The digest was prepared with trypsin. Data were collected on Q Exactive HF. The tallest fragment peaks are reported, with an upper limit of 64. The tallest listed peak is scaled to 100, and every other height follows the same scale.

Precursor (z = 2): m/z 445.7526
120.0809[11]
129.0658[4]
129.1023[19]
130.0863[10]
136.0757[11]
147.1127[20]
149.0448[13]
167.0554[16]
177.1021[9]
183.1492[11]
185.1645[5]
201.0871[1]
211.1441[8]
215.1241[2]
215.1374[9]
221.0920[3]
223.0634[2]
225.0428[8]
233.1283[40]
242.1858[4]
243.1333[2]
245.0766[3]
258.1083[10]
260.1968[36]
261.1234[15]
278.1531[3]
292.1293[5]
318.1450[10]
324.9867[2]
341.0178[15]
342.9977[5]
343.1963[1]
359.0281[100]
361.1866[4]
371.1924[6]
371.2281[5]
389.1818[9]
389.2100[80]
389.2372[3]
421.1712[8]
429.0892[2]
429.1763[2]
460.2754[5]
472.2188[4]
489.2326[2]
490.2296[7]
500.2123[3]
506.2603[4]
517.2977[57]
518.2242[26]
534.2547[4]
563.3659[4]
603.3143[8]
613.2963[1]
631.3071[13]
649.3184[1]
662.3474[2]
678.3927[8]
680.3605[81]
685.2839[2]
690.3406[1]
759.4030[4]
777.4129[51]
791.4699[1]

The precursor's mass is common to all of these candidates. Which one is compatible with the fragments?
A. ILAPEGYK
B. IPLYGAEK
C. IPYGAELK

C - IPYGAELK. b and y ions that find a matching peak: 3 for A, 5 for B and 10 for C.

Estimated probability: 0.99
Assigned peaks: y1 147.1127, y2 260.1968, y3 389.2372, y4 460.2754, y5 517.2977, y6 680.3605, y7 777.4129, y7^2 389.2100, b2 211.1441, b6 631.3071, y1-H2O 129.1023, y1-NH3 130.0863, y2-H2O 242.1858, y3-H2O 371.2281, y6-H2O 662.3474, y7-H2O 759.4030, b6-H2O 613.2963, a2 183.1492, a6 603.3143, GA internal 129.0658, AE internal 201.0871, EL-CO internal 215.1374, YG internal 221.0920, PY-CO internal 233.1283, EL internal 243.1333, GAE internal 258.1083, PY internal 261.1234, YGA internal 292.1293, PYG internal 318.1450, GAEL internal 371.1924, PYGA internal 389.1818, YGAE internal 421.1712, PYGAE internal 518.2242, Y immonium 136.0757